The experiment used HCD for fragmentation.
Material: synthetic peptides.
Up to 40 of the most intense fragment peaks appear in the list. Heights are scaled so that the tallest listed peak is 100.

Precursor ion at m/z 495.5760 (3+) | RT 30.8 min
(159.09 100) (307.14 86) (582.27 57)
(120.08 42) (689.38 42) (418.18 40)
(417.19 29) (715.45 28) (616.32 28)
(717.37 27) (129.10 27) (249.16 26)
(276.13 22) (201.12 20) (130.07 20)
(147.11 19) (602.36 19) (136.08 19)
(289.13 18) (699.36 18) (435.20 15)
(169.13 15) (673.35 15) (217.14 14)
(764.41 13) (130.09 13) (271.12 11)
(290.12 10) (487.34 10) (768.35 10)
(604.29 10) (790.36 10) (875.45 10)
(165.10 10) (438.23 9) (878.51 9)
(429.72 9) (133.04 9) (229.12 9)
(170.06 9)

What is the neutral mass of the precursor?
From (m/z − 1.00728) × 3 we get 1483.706 Da.

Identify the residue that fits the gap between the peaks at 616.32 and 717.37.
gap=101.05; residue=threonine (T); residue mass=101.05

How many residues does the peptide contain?
11 amino acid residues.

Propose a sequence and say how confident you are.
{"IMRTNTWFQC(+57.02)K": 0.99}

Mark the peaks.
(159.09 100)[immonium W] (307.14 86)[y2+] (582.27 57)[y4+]
(120.08 42)[immonium F] (689.38 42)[a6+] (418.18 40)[y3-NH3+]
(417.19 29)[y3-H2O+] (715.45 28)[none] (616.32 28)[b5+]
(717.37 27)[b6+] (129.10 27)[y1-H2O+] (249.16 26)[none]
(276.13 22)[FQ internal] (201.12 20)[none] (130.07 20)[none]
(147.11 19)[y1+] (602.36 19)[none] (136.08 19)[none]
(289.13 18)[y2-H2O+] (699.36 18)[b6-H2O+] (435.20 15)[y3+]
(169.13 15)[none] (673.35 15)[none] (217.14 14)[a2+]
(764.41 13)[none] (130.09 13)[y1-NH3+] (271.12 11)[none]
(290.12 10)[y2-NH3+] (487.34 10)[none] (768.35 10)[y5+]
(604.29 10)[none] (790.36 10)[none] (875.45 10)[none]
(165.10 10)[none] (438.23 9)[none] (878.51 9)[none]
(429.72 9)[none] (133.04 9)[immonium C(cam)] (229.12 9)[none]
(170.06 9)[none]

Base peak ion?
What appears at m/z 159.09 is immonium W, namely the immonium ion of tryptophan.